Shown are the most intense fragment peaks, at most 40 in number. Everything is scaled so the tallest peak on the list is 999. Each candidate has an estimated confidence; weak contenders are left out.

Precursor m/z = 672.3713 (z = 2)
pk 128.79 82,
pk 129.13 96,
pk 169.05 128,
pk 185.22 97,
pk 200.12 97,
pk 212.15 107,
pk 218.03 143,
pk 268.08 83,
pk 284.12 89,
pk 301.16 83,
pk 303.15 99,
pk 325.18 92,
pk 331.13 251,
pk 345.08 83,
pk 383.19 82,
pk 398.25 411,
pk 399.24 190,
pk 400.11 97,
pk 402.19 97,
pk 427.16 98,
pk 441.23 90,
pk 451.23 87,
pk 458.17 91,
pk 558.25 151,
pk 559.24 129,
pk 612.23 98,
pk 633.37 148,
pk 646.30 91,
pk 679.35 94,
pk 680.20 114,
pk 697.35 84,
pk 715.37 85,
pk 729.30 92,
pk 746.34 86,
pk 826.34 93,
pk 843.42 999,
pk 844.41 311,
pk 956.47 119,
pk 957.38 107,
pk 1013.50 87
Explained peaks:
mz,ion
633.37,y6
746.34,y7 +L
843.42,y8 +P
956.47,y9 +L
1013.50,y10 +G
331.13,b3 +AVC(cam)
129.13,y1-H2O
558.25,y5-H2O
729.30,y7-NH3
826.34,y8-NH3
303.15,a3
844.41,y8+i
Potential peptides:
#1 AVC(cam)GLPLGNTTLK, 90%
Formula: C58H102N16O18S | Theoretical neutral mass: 1342.7279 Da | Mass error: +0.1 ppm | Bond coverage: 5 of 12 | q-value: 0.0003 | Species: Trichodesmium erythraeum | Observed mass: 1342.728 Da

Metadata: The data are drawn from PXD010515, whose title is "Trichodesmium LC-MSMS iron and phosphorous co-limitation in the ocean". The sample comes from Trichodesmium erythraeum IMS101. Sample details: strain: IMS101. Enzyme used for proteolysis: trypsin. Data acquired on Orbitrap Fusion. Fragment m/z values are accurate only to about 0.5.